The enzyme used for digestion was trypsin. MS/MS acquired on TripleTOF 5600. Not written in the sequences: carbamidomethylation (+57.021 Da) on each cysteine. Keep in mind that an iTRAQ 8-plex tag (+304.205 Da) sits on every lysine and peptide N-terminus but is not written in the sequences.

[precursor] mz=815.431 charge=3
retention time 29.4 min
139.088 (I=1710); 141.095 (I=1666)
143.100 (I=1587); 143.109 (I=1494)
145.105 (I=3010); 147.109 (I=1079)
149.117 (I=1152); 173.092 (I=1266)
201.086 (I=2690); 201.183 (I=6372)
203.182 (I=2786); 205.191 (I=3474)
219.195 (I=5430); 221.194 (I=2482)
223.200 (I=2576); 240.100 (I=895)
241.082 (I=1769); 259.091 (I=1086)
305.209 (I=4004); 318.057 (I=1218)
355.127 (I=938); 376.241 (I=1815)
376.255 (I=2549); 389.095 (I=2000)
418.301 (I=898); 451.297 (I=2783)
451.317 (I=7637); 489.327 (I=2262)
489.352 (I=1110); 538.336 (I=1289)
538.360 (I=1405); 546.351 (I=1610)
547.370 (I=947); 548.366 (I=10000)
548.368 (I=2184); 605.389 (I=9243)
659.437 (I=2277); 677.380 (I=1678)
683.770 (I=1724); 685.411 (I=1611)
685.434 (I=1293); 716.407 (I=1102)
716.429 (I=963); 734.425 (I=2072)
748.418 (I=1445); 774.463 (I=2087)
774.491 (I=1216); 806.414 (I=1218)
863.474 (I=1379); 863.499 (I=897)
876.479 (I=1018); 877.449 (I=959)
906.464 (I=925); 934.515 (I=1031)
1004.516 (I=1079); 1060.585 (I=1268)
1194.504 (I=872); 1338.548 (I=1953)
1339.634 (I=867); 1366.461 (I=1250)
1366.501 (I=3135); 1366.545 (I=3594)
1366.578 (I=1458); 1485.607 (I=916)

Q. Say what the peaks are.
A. 451.317 y1 +K, 538.360 y2 +S, 685.411 y3 +F, 376.255 b1 +A, 489.327 b2 +L, 546.351 b3 +G, 659.437 b4 +L, 774.463 b5 +D, 1060.585 b8 +TGQ, 305.209 cleaved tag

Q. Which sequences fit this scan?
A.
1) ALGLDTGQQQDAQEFSK: 0.99

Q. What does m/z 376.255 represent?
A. What appears at m/z 376.255 is b1, namely the first residue (A), charge 1+.

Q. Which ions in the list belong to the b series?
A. b1, b2, b3, b4, b5 and b8.

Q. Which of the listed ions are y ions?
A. y1, y2 and y3.

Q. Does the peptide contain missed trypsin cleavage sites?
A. It has none.